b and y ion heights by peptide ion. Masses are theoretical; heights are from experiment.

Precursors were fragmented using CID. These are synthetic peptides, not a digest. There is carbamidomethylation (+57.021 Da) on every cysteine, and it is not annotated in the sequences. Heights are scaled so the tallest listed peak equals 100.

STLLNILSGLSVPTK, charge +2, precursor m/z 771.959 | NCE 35
248.16 (2%) "y2"
302.17 (3%) "b3"
345.21 (100%) "y3"
415.26 (4%) "b4"
444.28 (50%) "y4"
529.30 (3%) "b5"
531.31 (33%) "y5"
642.38 (17%) "b6"
644.40 (8%) "y6"
677.92 (3%) "y13 2+"
701.42 (32%) "y7"
755.47 (9%) "b7"
788.45 (35%) "y8"
842.50 (7%) "b8"
899.52 (4%) "b9"
901.54 (49%) "y9"
1012.60 (26%) "b10"
1014.62 (11%) "y10"
1099.64 (39%) "b11"
1128.66 (19%) "y11"
1198.70 (37%) "b12"
1241.75 (6%) "y12"
1354.83 (1%) "y13"
1396.80 (2%) "b14"

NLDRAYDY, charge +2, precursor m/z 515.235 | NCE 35
182.08 (38%) "y1"
228.13 (26%) "b2"
297.11 (64%) "y2"
343.16 (3%) "b3"
367.19 (1%) "b6 2+"
401.67 (3%) "y6 2+"
424.70 (31%) "b7 2+"
458.21 (9%) "y7 2+"
460.17 (12%) "y3"
499.26 (10%) "b4"
531.21 (4%) "y4"
570.30 (19%) "b5"
687.31 (9%) "y5"
733.36 (85%) "b6"
802.34 (100%) "y6"
848.39 (85%) "b7"
915.42 (2%) "y7"

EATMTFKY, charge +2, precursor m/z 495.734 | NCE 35
182.08 (70%) "y1"
201.09 (6%) "b2"
279.65 (1%) "y4 2+"
302.13 (3%) "b3"
310.18 (45%) "y2"
345.17 (2%) "y5 2+"
395.69 (17%) "y6 2+"
405.20 (6%) "b7 2+"
431.21 (7%) "y7 2+"
433.18 (4%) "b4"
457.24 (76%) "y3"
534.22 (7%) "b5"
558.29 (100%) "y4"
681.29 (9%) "b6"
689.33 (17%) "y5"
790.38 (26%) "y6"
809.39 (28%) "b7"
861.42 (1%) "y7"

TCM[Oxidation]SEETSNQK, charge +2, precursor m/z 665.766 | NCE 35
262.09 (41%) "b2"
275.17 (2%) "y2"
389.21 (12%) "y3"
409.12 (5%) "b3"
476.25 (43%) "y4"
496.15 (4%) "b4"
535.23 (12%) "y9 2+"
577.29 (41%) "y5"
615.24 (25%) "y10 2+"
625.20 (28%) "b5"
706.34 (45%) "y6"
754.24 (10%) "b6"
835.38 (31%) "y7"
855.29 (7%) "b7"
922.41 (64%) "y8"
942.32 (7%) "b8"
1069.45 (100%) "y9"
1184.42 (13%) "b10"

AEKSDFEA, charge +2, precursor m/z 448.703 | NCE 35
201.09 (17%) "b2"
219.10 (3%) "y2"
329.18 (3%) "b3"
339.66 (6%) "b6 2+"
348.66 (3%) "y6 2+"
366.17 (1%) "y3"
404.18 (100%) "b7 2+"
413.18 (1%) "y7 2+"
416.21 (6%) "b4"
531.24 (4%) "b5"
568.22 (4%) "y5"
678.31 (17%) "b6"
696.32 (21%) "y6"
807.35 (27%) "b7"

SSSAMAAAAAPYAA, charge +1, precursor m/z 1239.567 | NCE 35
421.21 (2%) "y4"
464.18 (1%) "b5"
492.25 (1%) "y5"
535.22 (1%) "b6"
606.26 (5%) "b7"
634.32 (2%) "y7"
677.29 (11%) "b8"
705.36 (2%) "y8"
748.33 (32%) "b9"
819.37 (100%) "b10"
916.42 (1%) "b11"
1079.48 (22%) "b12"
1150.52 (54%) "b13"

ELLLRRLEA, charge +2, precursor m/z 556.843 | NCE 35
243.13 (7%) "b2"
356.22 (3%) "b3"
391.26 (14%) "b6 2+"
435.78 (5%) "y7 2+"
447.80 (11%) "b7 2+"
469.30 (2%) "b4"
488.28 (10%) "y4"
492.32 (70%) "y8 2+"
512.32 (100%) "b8 2+"
625.40 (3%) "b5"
644.38 (2%) "y5"
781.50 (2%) "b6"
870.55 (1%) "y7"
894.59 (3%) "b7"

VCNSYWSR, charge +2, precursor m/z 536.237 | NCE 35
175.12 (2%) "y1"
260.11 (33%) "b2"
262.15 (10%) "y2"
374.15 (5%) "b3"
448.23 (19%) "y3"
461.18 (4%) "b4"
486.70 (39%) "y7 2+"
611.29 (13%) "y4"
624.24 (5%) "b5"
698.33 (19%) "y5"
810.32 (5%) "b6"
812.37 (100%) "y6"
972.40 (7%) "y7"

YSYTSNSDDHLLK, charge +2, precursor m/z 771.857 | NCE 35
251.10 (8%) "b2"
260.20 (7%) "y2"
373.28 (10%) "y3"
414.17 (3%) "b3"
471.24 (2%) "y8 2+"
510.34 (23%) "y4"
515.21 (22%) "b4"
565.28 (19%) "y10 2+"
585.72 (2%) "b10 2+"
602.25 (7%) "b5"
625.37 (19%) "y5"
642.26 (3%) "b11 2+"
646.81 (96%) "y11 2+"
690.33 (39%) "y12 2+"
698.80 (7%) "b12 2+"
716.29 (5%) "b6"
740.39 (25%) "y6"
803.32 (2%) "b7"
827.43 (38%) "y7"
918.35 (6%) "b8"
941.47 (55%) "y8"
1028.50 (100%) "y9"
1033.37 (11%) "b9"
1129.55 (78%) "y10"
1170.43 (12%) "b10"
1283.52 (22%) "b11"
1292.61 (16%) "y11"
1379.64 (5%) "y12"
1396.60 (33%) "b12"

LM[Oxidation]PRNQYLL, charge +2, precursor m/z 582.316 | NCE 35
245.19 (8%) "y2"
261.13 (17%) "b2"
378.69 (2%) "b6 2+"
403.73 (6%) "y6 2+"
408.25 (3%) "y3"
452.26 (26%) "y7 2+"
460.23 (74%) "b7 2+"
514.28 (10%) "b4"
516.77 (93%) "b8 2+"
525.77 (11%) "y8 2+"
536.31 (5%) "y4"
628.32 (3%) "b5"
650.35 (2%) "y5"
756.38 (11%) "b6"
806.45 (4%) "y6"
903.50 (100%) "y7"
919.45 (32%) "b7"
1032.53 (5%) "b8"

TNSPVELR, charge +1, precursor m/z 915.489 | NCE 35
288.20 (100%) "y2"
303.13 (6%) "b3"
400.18 (6%) "b4"
417.25 (9%) "y3"
499.25 (13%) "b5"
516.31 (3%) "y4"
613.37 (98%) "y5"
628.29 (14%) "b6"
700.40 (74%) "y6"
741.38 (36%) "b7"
814.44 (33%) "y7"

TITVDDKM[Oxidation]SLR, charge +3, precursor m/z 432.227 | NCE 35
175.12 (2%) "y1"
188.12 (2%) "y3 2+"
215.14 (12%) "b2"
316.19 (2%) "b3"
325.69 (1%) "y5 2+"
375.24 (3%) "y3"
383.20 (15%) "y6 2+"
415.26 (3%) "b4"
440.71 (2%) "y7 2+"
490.25 (6%) "y8 2+"
522.27 (3%) "y4"
530.28 (2%) "b5"
540.77 (100%) "y9 2+"
597.31 (2%) "y10 2+"